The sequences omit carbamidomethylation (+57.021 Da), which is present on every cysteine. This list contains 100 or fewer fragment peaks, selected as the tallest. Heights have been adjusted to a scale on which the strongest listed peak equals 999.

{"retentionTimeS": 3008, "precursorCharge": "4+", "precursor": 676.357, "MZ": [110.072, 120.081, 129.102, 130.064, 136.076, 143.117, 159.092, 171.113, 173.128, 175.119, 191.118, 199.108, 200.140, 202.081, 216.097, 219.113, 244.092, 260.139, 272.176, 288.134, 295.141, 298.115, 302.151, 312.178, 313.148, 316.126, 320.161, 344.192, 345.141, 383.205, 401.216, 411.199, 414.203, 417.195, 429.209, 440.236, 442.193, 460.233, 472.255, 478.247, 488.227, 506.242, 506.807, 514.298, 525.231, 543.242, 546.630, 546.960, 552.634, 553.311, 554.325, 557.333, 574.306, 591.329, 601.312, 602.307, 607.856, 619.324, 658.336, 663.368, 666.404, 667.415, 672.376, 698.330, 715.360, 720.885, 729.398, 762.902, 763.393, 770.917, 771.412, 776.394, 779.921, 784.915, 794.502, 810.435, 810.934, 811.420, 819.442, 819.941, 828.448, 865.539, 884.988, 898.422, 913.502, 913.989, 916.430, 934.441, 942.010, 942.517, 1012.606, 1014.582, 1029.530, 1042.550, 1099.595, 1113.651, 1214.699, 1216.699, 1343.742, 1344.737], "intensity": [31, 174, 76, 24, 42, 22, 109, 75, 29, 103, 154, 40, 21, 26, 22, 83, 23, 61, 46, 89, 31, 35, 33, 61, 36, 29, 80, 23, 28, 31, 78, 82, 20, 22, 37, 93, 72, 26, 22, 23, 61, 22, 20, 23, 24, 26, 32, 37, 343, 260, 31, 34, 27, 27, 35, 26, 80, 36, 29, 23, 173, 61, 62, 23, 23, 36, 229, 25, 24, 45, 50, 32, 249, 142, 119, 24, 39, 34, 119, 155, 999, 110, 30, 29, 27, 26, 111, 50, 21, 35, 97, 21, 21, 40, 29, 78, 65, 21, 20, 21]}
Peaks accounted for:
828.448  y14++
552.634  y14+++
779.921  y13++
729.398  y12++
120.081  F immonium
666.404  y5
819.941  y14-NH3++
191.118  a2
819.442  y14-H2O++
794.502  y6
916.430  b10-H2O
865.539  y7
159.092  W immonium
175.119  y1
1012.606  y8
440.236  y3
288.134  int. TW
219.113  b2
320.161  b3
607.856  y10++
401.216  int. TWL
1113.651  y9
171.113  int. LG
442.193  int. PTNE
1214.699  y10
672.376  y11++
488.227  b4-H2O
260.139  int. TW-CO
312.178  y2
771.412  y13-NH3++
934.441  b10
770.917  y13-H2O++
199.108  int. PT
1042.550  y20++
619.324  b5
720.885  y12-NH3++
942.517  y17++ isotope
601.312  b5-H2O
557.333  y9++
302.151  b3-H2O
383.205  int. TWL-H2O
110.072  H immonium
884.988  y15++
658.336  b6-H2O
345.141  int. TNE
591.329  a5
913.502  y16++
543.242  int. PTNET
202.081  int. GGS
715.360  b7-H2O
244.092  int. NE
663.368  y11-H2O++
478.247  a4
143.117  int. LG-CO
216.097  int. TN
506.242  b4
942.010  y17++
200.140  int. AK
1344.737  y11 isotope
506.807  y8++
1343.742  y11
Rank 1: AFTWLGGSGGLPTNETTFAKLLQHR
Probability: 99%
Alternative assignments: none
PTMs: none | Formula: C123H188N34O35 | Share of listed intensity explained: 77% | Bond coverage: 20 of 24 | Neutral mass: 2701.399 Da | Order taken from the database: A1-F2, G6-S8

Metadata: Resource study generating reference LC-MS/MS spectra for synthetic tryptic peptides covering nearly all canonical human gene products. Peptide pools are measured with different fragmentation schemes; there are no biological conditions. Recorded for this sample: run type: standard. The peptide ions were fragmented by HCD. The peptides are synthetic standards.